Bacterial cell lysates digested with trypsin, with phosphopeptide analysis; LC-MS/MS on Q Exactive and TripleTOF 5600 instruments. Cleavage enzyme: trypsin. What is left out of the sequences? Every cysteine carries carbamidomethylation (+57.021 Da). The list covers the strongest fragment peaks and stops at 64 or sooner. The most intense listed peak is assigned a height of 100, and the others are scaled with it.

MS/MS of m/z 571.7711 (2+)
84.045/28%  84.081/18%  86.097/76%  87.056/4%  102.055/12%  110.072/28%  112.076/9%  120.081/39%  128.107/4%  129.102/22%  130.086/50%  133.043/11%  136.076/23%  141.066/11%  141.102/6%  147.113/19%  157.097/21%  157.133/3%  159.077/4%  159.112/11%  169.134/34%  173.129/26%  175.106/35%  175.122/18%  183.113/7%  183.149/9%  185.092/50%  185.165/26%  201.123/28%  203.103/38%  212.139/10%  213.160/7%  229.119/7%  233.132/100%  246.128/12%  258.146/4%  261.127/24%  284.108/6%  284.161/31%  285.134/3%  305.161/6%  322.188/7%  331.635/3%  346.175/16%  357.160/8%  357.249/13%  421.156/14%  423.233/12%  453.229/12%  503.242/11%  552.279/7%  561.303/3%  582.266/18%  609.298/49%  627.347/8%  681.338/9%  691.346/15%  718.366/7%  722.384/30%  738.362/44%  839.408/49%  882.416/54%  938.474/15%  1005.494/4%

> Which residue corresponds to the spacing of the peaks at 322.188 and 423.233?
The step is 101.045; threonine (T) has residue mass 101.048 and matches it.

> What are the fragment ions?
y1 +R (175.122); y2 +F (322.188); y3 +T (423.233); y4 +E (552.279); y5 +G (609.298); y6 +L (722.384); y7 +C (882.416); b2 +M[+15.9949]I (261.127); b3 +C (421.156); y2-NH3 (305.161); b3-CH4SO (357.160); a2 (233.132); imm(E-H2O) (84.045); imm(L/I) (86.097); imm(E) (102.055); imm(F) (120.081); imm(C(cam)) (133.043)

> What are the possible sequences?
M[+15.9949]ICLGETFR
Certainty: 0.99